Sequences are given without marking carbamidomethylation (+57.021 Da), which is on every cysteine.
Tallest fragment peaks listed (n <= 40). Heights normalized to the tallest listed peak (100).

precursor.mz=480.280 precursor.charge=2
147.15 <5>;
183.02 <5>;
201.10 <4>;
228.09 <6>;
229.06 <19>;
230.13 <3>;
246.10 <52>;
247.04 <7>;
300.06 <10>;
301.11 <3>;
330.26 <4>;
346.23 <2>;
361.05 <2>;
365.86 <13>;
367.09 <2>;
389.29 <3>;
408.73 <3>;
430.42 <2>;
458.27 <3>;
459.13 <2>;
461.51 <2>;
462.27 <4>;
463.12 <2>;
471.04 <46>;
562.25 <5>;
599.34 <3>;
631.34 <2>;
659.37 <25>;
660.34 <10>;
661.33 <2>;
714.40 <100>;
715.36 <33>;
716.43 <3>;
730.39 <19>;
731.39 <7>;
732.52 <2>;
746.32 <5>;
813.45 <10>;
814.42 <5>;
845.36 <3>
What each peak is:
- 147.15: y1 +K
- 246.10: y2 +V
- 201.10: b2 +TV
- 599.34: b5 +RLE
- 300.06: b5 2+
- 714.40: b6 +D
- 813.45: b7 +V
- 228.09: y2-H2O
- 229.06: y2-NH3
- 183.02: b2-H2O
- 471.04: prec-H2O 2+
- 715.36: b6 13C
- 814.42: b7 13C
Likeliest peptide: TVRLEDVK
Estimated confidence: good
Formula: C41H74N12O14
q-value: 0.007

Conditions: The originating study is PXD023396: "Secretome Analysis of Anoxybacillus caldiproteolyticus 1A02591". In terms of species, the sample is from Thermaerobacillus caldiproteolyticus. The sample: strain: 1A02591; material: culture supernatant (secretome); medium: casein medium (0.3% casein, 0.2% yeast extract, artificial seawater, pH 7.5); time: 12 h growth at 55°C; extract: TCA/acetone precipitated proteins, trypsin digest; genome: JAEILW000000000. Cleavage enzyme: trypsin. Instrument: LTQ Orbitrap Elite, CID. Expect fragment mass errors of up to 0.5 m/z.